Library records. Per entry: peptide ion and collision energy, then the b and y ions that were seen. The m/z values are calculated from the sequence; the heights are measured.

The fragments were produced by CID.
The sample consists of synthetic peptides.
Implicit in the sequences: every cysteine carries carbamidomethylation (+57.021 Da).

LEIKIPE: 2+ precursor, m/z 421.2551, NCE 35
242.660=1 (b4 2+),
243.134=51 (b2),
245.113=18 (y2),
347.729=4 (b6 2+),
356.218=6 (b3),
358.197=3 (y3),
484.313=4 (b4),
486.292=11 (y4),
597.397=14 (b5),
599.376=100 (y5),
694.450=1 (b6),
728.419=7 (y6)

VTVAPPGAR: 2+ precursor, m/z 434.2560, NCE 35
175.119=15 (y1),
200.619=2 (y4 2+),
201.123=21 (b2),
246.156=2 (y2),
249.145=18 (y5 2+),
300.192=9 (b3),
303.178=5 (y3),
334.198=17 (y7 2+),
371.229=60 (b4),
384.722=14 (y8 2+),
400.230=11 (y4),
468.282=3 (b5),
497.283=100 (y5),
565.334=5 (b6),
568.320=38 (y6),
622.356=4 (b7),
667.389=57 (y7),
693.393=4 (b8),
768.436=2 (y8)

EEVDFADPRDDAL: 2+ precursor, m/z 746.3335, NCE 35
259.092=3 (b2),
358.161=3 (b3),
436.709=1 (y8 2+),
473.188=3 (b4),
510.243=2 (y9 2+),
530.241=2 (b9 2+),
567.757=2 (y10 2+),
587.754=2 (b10 2+),
589.294=3 (y5),
617.291=9 (y11 2+),
620.256=9 (b5),
645.268=6 (b11 2+),
680.786=30 (b12 2+),
681.812=16 (y12 2+),
686.347=100 (y6),
691.293=15 (b6),
801.374=40 (y7),
806.320=26 (b7),
872.411=32 (y8),
1019.479=14 (y9),
1059.474=1 (b9),
1134.506=17 (y10),
1174.501=2 (b10),
1233.575=6 (y11),
1289.528=1 (b11)

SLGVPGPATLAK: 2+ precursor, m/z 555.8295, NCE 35
201.123=5 (b2),
258.145=13 (b3),
329.200=26 (y7 2+),
357.213=39 (b4),
377.727=3 (y8 2+),
754.446=100 (y8),
910.536=5 (y10)

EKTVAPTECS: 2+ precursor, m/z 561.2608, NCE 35
266.081=11 (y2),
359.193=1 (b3),
395.123=3 (y3),
428.724=3 (b8 2+),
458.261=14 (b4),
496.171=3 (y4),
508.740=44 (b9 2+),
529.298=74 (b5),
593.224=100 (y5),
626.351=3 (b6),
664.261=14 (y6),
727.398=6 (b7),
856.441=29 (b8),
1016.472=1 (b9)

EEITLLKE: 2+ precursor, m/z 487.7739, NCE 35
148.060=14 (y1),
259.092=13 (b2),
276.155=100 (y2),
358.731=11 (y6 2+),
372.177=6 (b3),
389.239=72 (y3),
414.247=4 (b7 2+),
473.224=3 (b4),
502.324=51 (y4),
586.308=5 (b5),
603.371=60 (y5),
699.392=14 (b6),
716.455=18 (y6),
827.487=11 (b7)

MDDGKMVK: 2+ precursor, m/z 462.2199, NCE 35
147.113=14 (y1),
246.181=8 (y2),
247.075=30 (b2),
274.113=1 (b5 2+),
281.673=10 (y5 2+),
339.633=61 (b6 2+),
362.102=80 (b3),
377.222=15 (y3),
389.167=3 (b7 2+),
396.700=37 (y7 2+),
419.123=14 (b4),
505.317=5 (y4),
547.218=6 (b5),
562.338=35 (y5),
677.365=100 (y6),
678.259=40 (b6),
777.327=51 (b7),
792.392=98 (y7)

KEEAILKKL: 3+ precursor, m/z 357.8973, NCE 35
130.602=2 (y2 2+),
132.102=8 (y1),
194.097=1 (b3 2+),
194.650=1 (y3 2+),
251.192=20 (y4 2+),
258.145=2 (b2),
260.197=12 (y2),
307.734=4 (y5 2+),
343.252=37 (y6 2+),
387.187=3 (b3),
388.292=23 (y3),
406.747=3 (b7 2+),
407.773=14 (y7 2+),
458.225=13 (b4),
472.295=100 (y8 2+),
501.376=36 (y4),
571.309=7 (b5),
614.460=2 (y5),
684.393=1 (b6),
685.497=2 (y6),
812.488=2 (b7)

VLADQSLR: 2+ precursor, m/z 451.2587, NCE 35
175.119=2 (y1),
213.160=32 (b2),
284.197=5 (b3),
288.203=5 (y2),
345.182=3 (y6 2+),
375.235=5 (y3),
399.224=4 (b4),
401.725=9 (y7 2+),
503.294=7 (y4),
527.282=2 (b5),
618.321=15 (y5),
689.358=100 (y6),
727.398=1 (b7),
802.442=4 (y7)

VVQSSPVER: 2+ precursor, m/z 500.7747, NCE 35
175.119=8 (y1),
199.144=19 (b2),
250.645=3 (y4 2+),
304.162=4 (y2),
327.203=22 (b3),
401.706=100 (y7 2+),
403.230=3 (y3),
414.235=11 (b4),
451.241=10 (y8 2+),
587.315=19 (y5),
674.347=47 (y6),
802.405=40 (y7),
826.430=1 (b8)

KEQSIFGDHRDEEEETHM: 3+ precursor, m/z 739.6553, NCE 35
287.117=2 (y2),
293.663=1 (b5 2+),
388.165=3 (y3),
517.208=2 (y4),
521.751=2 (b9 2+),
586.320=2 (b5),
588.235=1 (y9 2+),
599.802=2 (b10 2+),
646.250=2 (y5),
657.315=100 (b11 2+),
714.278=1 (y11 2+),
721.837=8 (b12 2+),
775.293=2 (y6),
786.358=3 (b13 2+),
790.409=1 (b7),
816.323=8 (y13 2+),
850.879=2 (b14 2+),
872.865=2 (y14 2+),
904.335=2 (y7),
905.436=38 (b8),
915.400=15 (b15 2+),
916.381=12 (y15 2+),
965.924=15 (b16 2+),
980.411=6 (y16 2+),
1019.362=2 (y8),
1034.454=3 (b17 2+),
1044.932=9 (y17 2+),
1312.522=2 (y10),
1313.623=1 (b11)

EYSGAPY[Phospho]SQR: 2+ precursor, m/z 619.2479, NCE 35
293.113=2 (b2),
365.650=18 (y5 2+),
390.210=2 (y3),
401.168=12 (y6 2+),
429.679=2 (y7 2+),
473.195=12 (y8 2+),
508.204=13 (b5),
633.239=2 (y4),
730.292=100 (y5),
801.329=4 (y6),
858.351=6 (y7),
945.383=8 (y8)